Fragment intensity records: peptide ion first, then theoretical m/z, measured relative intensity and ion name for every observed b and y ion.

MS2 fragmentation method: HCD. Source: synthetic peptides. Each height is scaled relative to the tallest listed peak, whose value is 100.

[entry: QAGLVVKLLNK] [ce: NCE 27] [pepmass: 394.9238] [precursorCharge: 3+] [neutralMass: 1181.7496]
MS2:
147.113[18] "y1", 200.103[4] "b2", 244.166[3] "y4²⁺", 261.156[23] "y2", 308.213[22] "y5²⁺", 357.747[38] "y6²⁺", 370.208[2] "b4", 374.240[25] "y3",
407.281[93] "y7²⁺", 463.823[15] "y8²⁺", 469.277[3] "b5", 487.324[56] "y4", 492.334[100] "y9²⁺", 518.829[9] "b10²⁺", 527.853[33] "y10²⁺", 615.419[64] "y5",
714.487[43] "y6", 813.556[18] "y7"

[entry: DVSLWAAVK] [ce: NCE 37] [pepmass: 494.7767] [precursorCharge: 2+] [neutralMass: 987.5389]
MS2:
147.113[57] "y1", 215.103[93] "b2", 246.181[50] "y2", 302.135[21] "b3", 317.218[71] "y3", 388.255[79] "y4", 574.335[93] "y5", 687.419[21] "y6",
774.451[100] "y7"

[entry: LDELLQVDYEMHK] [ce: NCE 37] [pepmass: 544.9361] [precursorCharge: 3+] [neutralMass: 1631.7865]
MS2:
147.113[12] "y1", 229.118[53] "b2", 284.172[60] "y2", 354.163[3] "y5²⁺", 358.161[100] "b3", 411.676[4] "y6²⁺", 415.212[37] "y3", 461.210[3] "y7²⁺",
471.245[36] "b4", 544.255[14] "y4", 581.782[3] "y9²⁺", 584.329[6] "b5", 707.318[42] "y5", 822.345[54] "y6", 921.413[52] "y7", 1049.472[20] "y8",
1162.556[15] "y9"

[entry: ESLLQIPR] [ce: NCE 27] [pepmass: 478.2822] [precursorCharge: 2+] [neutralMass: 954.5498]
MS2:
175.119[5] "y1", 217.082[9] "b2", 257.161[2] "y4²⁺", 272.172[57] "y2", 313.703[12] "y5²⁺", 330.166[11] "b3", 370.245[5] "y6²⁺", 385.256[55] "y3",
443.250[3] "b4", 513.314[100] "y4", 571.309[1] "b5", 626.398[54] "y5", 739.482[20] "y6", 826.515[4] "y7"

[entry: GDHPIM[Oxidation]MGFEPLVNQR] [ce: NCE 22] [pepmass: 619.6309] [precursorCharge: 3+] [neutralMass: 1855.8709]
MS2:
363.716[83] "y6²⁺", 399.667[2] "b7²⁺", 417.220[10] "y3", 428.178[4] "b8²⁺", 428.238[3] "y7²⁺", 501.712[21] "b9²⁺", 516.289[13] "y4", 520.251[4] "b5",
566.234[53] "b10²⁺", 614.760[6] "b11²⁺", 629.373[5] "y5", 671.302[6] "b12²⁺", 720.836[4] "b13²⁺", 726.426[100] "y6", 798.327[9] "b7", 855.349[7] "b8",
1002.417[10] "b9", 1059.558[2] "y9", 1131.460[32] "b10"

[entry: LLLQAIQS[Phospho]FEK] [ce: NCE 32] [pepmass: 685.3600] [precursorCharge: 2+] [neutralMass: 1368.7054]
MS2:
147.113[11] "y1", 227.175[100] "b2", 276.155[5] "y2", 340.259[13] "b3", 423.224[6] "y3", 468.318[6] "b4", 539.355[6] "b5", 590.222[11] "y4",
718.281[6] "y5", 831.365[18] "y6", 902.402[54] "y7", 1030.460[4] "y8", 1143.545[22] "y9"

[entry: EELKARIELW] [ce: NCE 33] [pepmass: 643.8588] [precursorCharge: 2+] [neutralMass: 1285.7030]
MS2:
205.097[73] "y1", 259.092[73] "b2", 318.181[33] "y2", 364.208[4] "b6²⁺", 372.177[5] "b3", 420.751[4] "b7²⁺", 447.224[1] "y3", 458.274[18] "y7²⁺",
485.272[34] "b8²⁺", 514.816[33] "y8²⁺", 541.814[24] "b9²⁺", 571.309[3] "b5", 579.338[7] "y9²⁺", 716.409[20] "y5", 727.410[9] "b6", 787.446[100] "y6",
840.494[7] "b7", 915.541[70] "y7", 969.536[39] "b8", 1028.625[38] "y8", 1082.620[24] "b9", 1157.668[2] "y9"

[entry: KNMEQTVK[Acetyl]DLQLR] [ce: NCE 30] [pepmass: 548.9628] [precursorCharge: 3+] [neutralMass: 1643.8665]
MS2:
175.119[9] "y1", 288.203[7] "y2", 316.147[1] "b5²⁺", 366.671[2] "b6²⁺", 374.186[2] "b3", 407.743[16] "y6²⁺", 416.262[12] "y3", 457.277[4] "y7²⁺",
503.228[7] "b4", 529.346[24] "y4", 631.287[9] "b5", 644.373[58] "y5", 732.334[25] "b6", 814.478[100] "y6", 831.403[15] "b7", 913.547[8] "y7",
1014.594[1] "y8", 1116.535[3] "b9"

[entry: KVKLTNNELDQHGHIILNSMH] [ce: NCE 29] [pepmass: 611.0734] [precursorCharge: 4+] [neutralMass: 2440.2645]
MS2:
156.077[100] "y1", 228.171[7] "b2", 287.117[7] "y2", 342.724[2] "b6²⁺", 356.266[1] "b3", 374.149[6] "y3", 399.745[2] "b7²⁺", 464.267[11] "b8²⁺",
467.895[1] "y12³⁺", 469.350[2] "b4", 482.755[5] "y8²⁺", 488.192[16] "y4", 505.589[7] "y13³⁺", 511.266[5] "y9²⁺", 520.809[4] "b9²⁺", 538.950[11] "b14³⁺",
570.397[4] "b5", 576.644[10] "b15³⁺", 578.322[6] "b10²⁺", 579.795[11] "y10²⁺", 586.618[2] "y15³⁺", 601.276[28] "y5", 643.825[6] "y11²⁺", 652.034[4] "b17³⁺",
658.315[4] "y17³⁺", 684.440[5] "b6", 690.048[4] "b18³⁺", 701.338[35] "y12²⁺", 714.360[22] "y6", 719.059[4] "b19³⁺", 738.708[12] "y19³⁺", 739.392[14] "b13²⁺",
757.880[48] "y13²⁺", 771.730[11] "y20³⁺", 798.483[2] "b7", 807.921[17] "b14²⁺", 822.402[11] "y14²⁺", 827.444[8] "y7", 864.463[8] "b15²⁺", 879.423[7] "y15²⁺",
921.005[5] "b16²⁺", 927.526[4] "b8", 964.503[2] "y8", 1021.525[4] "y9", 1043.510[2] "y18²⁺", 1078.085[2] "b19²⁺"

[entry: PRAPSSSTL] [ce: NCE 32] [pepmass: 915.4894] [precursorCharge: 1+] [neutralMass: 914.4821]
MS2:
254.161[100] "b2", 325.198[64] "b3", 509.283[15] "b5", 591.298[78] "y6", 662.336[68] "y7", 784.395[27] "b8", 818.437[15] "y8"

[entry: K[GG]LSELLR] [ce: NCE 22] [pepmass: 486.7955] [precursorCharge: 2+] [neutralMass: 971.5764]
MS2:
175.119[11] "y1", 288.203[7] "y2", 356.229[37] "b2", 401.287[7] "y3", 443.261[7] "b3", 530.330[8] "y4", 572.304[3] "b4", 617.362[100] "y5",
685.388[5] "b5", 730.446[13] "y6", 798.472[8] "b6"

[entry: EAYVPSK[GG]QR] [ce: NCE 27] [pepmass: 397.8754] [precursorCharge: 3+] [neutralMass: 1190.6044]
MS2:
175.119[2] "y1", 201.087[2] "b2", 303.178[6] "y2", 316.677[2] "y4²⁺", 364.150[3] "b3", 365.204[100] "y5²⁺", 414.738[4] "y6²⁺", 545.315[7] "y3",
632.347[17] "y4", 729.400[8] "y5"

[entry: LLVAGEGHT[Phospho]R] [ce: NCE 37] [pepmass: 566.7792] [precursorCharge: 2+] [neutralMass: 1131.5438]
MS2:
175.119[21] "y1", 227.175[100] "b2", 326.244[10] "b3", 368.642[6] "y6²⁺", 404.161[14] "y7²⁺", 550.213[7] "y4", 736.277[18] "y6", 807.315[23] "y7",
906.383[13] "y8"

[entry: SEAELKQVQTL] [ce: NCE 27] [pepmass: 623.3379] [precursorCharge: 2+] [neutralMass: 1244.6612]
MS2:
132.102[18] "y1", 217.082[78] "b2", 233.150[100] "y2", 288.119[33] "b3", 361.208[12] "y3", 393.703[5] "b7²⁺", 417.162[25] "b4", 443.237[8] "b8²⁺",
507.267[15] "b9²⁺", 530.246[16] "b5", 557.791[27] "b10²⁺", 658.341[6] "b6", 716.430[29] "y6", 786.399[24] "b7", 829.514[25] "y7", 885.468[62] "b8",
958.557[18] "y8", 1013.526[63] "b9", 1029.594[36] "y9", 1114.574[6] "b10"